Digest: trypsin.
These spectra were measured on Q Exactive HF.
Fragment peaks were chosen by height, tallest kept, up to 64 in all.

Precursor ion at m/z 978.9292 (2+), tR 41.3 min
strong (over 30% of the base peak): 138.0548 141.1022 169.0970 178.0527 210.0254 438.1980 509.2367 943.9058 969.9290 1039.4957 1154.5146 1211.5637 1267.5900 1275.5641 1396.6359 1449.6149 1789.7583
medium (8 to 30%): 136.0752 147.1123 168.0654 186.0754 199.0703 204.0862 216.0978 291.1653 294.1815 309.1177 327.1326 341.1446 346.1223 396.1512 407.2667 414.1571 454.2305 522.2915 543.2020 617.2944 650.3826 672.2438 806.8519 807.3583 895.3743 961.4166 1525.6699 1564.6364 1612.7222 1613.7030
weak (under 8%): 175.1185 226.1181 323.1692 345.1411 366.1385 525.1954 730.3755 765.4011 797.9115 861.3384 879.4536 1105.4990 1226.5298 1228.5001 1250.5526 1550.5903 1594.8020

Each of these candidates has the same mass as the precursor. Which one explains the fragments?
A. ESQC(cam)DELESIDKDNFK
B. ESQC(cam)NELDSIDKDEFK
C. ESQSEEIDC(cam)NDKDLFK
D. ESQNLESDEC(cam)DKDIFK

ESQSEEIDC(cam)NDKDLFK, option C.

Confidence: secure, 99%
Fragment ions:
1154.5146: y_9
1267.5900: y_10
1396.6359: y_11
969.9290: precursor-18^2
1039.4957: y_8
147.1123: y_1
294.1815: y_2
407.2667: y_3
327.1326: b_3-18
1612.7222: y_13
522.2915: y_4
650.3826: y_5
807.3583: y_13^2 isotope
346.1223: SEE internal
672.2438: b_6-18
414.1571: b_4-18
1525.6699: y_12
543.2020: b_5-18
199.0703: b_2-18
806.8519: y_13^2
1550.5903: b_13
879.4536: y_7
765.4011: y_6
1250.5526: y_10-17
345.1411: b_3